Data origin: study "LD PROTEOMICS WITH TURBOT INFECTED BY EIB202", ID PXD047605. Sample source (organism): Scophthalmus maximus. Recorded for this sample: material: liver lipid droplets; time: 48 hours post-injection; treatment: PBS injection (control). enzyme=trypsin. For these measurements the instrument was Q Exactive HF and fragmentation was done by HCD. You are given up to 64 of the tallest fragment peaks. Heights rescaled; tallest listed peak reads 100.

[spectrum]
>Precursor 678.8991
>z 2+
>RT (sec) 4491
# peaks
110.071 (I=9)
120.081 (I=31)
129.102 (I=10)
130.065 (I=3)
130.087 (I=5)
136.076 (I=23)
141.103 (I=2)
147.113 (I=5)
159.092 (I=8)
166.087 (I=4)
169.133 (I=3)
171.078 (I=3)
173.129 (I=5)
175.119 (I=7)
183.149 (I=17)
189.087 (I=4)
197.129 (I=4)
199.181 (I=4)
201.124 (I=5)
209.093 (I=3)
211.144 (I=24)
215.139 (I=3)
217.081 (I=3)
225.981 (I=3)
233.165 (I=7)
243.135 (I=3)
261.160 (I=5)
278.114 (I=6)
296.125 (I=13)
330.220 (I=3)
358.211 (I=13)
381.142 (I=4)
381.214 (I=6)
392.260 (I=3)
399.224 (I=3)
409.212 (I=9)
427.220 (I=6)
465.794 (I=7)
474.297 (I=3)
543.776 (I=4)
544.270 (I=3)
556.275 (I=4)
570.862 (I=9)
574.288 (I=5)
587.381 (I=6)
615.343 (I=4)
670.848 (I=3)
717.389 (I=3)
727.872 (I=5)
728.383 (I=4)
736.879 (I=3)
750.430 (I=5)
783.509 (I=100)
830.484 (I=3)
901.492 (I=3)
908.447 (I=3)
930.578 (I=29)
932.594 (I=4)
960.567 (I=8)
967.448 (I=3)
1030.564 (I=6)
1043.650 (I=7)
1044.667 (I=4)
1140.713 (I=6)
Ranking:
* ESPLFPVLVISR, probability 99%
Precursor mass error: +1.7 ppm
Cleavages seen: 7 of 11
Peak assignments: {"immonium F": 120.081, "PV-CO internal": 169.133, "IS-CO internal": 173.129, "y1": 175.119, "PL-CO internal": 183.149, "a2": 189.087, "PV internal": 197.129, "IS internal": 201.124, "PL internal": 211.144, "b2": 217.081, "LF-CO internal": 233.165, "LF internal": 261.160, "b3-H2O": 296.125, "y3-NH3": 358.211, "y7++": 392.260, "a4": 399.224, "b4-H2O": 409.212, "b4": 427.220, "y8++": 465.794, "y4": 474.297, "b5-H2O": 556.275, "y10++": 570.862, "b5": 574.288, "y5": 587.381, "y7": 783.509, "y8": 930.578, "y9": 1043.650, "y10": 1140.713}